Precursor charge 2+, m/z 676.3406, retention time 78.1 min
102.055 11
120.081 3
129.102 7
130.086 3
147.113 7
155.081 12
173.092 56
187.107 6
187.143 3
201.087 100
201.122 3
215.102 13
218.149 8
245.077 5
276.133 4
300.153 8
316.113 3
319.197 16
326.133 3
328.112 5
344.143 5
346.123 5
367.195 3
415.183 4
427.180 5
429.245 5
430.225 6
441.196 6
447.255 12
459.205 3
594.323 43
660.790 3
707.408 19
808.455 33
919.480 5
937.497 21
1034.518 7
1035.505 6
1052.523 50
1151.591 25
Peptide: AEVDETIFQTAK
Assignment confidence: high
Elemental formula: C59H94N14O22; Error: -0.0 ppm; Intensity explained: 94%; Cleavages seen: 10 of 11; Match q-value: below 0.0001; Taxon: Bacillus atrophaeus; Observed mass: 1350.667 Da
Peaks accounted for: b(2) = 201.087 | a(2) = 173.092 | y(9) = 1052.523 | y(5) = 594.323 | y(7) = 808.455 | y(10) = 1151.591 | y(8) = 937.497 | y(6) = 707.408 | y(3) = 319.197 | internal VD = 215.102 | y(4) = 447.255 | E immonium = 102.055 | y(2) = 218.149 | b(3) = 300.153 | y(9)-H2O = 1034.518 | y(1) = 147.113 | y(1)-H2O = 129.102 | y(4)-NH3 = 430.225 | y(9)-NH3 = 1035.505 | internal VD-CO = 187.107 | internal EVD = 344.143 | internal DET = 346.123 | y(8)-H2O = 919.480 | y(4)-H2O = 429.245 | internal DE = 245.077 | internal DET-H2O = 328.112 | internal FQ = 276.133 | b(4) = 415.183 | y(1)-NH3 = 130.086 | internal DETI = 459.205 | y(2)-NH3 = 201.122 | F immonium = 120.081 | internal EVD-H2O = 326.133

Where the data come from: In terms of species, the sample is from Bacillus atrophaeus ATCC 9372. Conditions of this sample: strain: ATCC 9372; material: spores; extract: SDS-PAGE single band, trypsin digest. Protein digestion was performed with trypsin. Acquired on Q Exactive HF.